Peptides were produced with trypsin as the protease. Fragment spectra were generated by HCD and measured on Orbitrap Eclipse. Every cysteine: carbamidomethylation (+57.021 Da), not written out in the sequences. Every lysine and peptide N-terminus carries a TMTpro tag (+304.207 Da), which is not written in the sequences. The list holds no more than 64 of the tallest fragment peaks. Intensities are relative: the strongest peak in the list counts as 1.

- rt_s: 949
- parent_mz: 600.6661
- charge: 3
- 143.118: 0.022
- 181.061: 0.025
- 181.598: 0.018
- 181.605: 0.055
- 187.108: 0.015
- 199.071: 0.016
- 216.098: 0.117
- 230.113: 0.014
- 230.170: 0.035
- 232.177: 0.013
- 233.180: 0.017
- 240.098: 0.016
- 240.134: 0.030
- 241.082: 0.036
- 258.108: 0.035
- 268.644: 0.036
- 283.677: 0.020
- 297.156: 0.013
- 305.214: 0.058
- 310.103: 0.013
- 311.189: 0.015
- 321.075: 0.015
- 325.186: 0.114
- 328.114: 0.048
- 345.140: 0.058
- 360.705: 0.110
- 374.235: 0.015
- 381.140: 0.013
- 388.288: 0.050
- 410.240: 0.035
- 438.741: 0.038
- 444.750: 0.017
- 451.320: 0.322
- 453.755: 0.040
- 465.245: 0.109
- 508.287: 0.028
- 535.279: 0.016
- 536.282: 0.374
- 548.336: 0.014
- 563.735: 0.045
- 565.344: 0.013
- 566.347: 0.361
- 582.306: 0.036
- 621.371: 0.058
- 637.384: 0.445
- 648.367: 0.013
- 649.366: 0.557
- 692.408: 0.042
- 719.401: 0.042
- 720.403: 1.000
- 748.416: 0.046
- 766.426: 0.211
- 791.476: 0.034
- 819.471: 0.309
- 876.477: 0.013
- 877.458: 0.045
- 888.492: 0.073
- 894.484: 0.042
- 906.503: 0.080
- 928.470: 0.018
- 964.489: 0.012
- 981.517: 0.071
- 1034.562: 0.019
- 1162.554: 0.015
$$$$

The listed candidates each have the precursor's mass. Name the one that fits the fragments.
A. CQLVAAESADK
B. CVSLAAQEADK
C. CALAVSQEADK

Option: C; peptide: CALAVSQEADK. Matched b and y ions per candidate: 6 for A, 9 for B and 14 for C.

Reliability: 99%
Interpreted peaks: y1 451.32, y2 566.35, y2++ 283.68, y3 637.38, y4 766.43, y5 894.48, y6 981.52, b1 465.25, b2 536.28, b3 649.37, b4 720.40, b5 819.47, b6 906.50, b7 1034.56, y2-H2O 548.34, y4-H2O 748.42, y5-H2O 876.48, y5-NH3 877.46, y5-H2O++ 438.74, y6-NH3 964.49, b6-H2O 888.49, a2 508.29, a3 621.37, a4 692.41, a5 791.48, int. VS 187.11, int. SQ 216.10, int. QE-CO 230.11, int. QE-H2O 240.10, int. QE 258.11, int. SQE 345.14, intact tag 305.21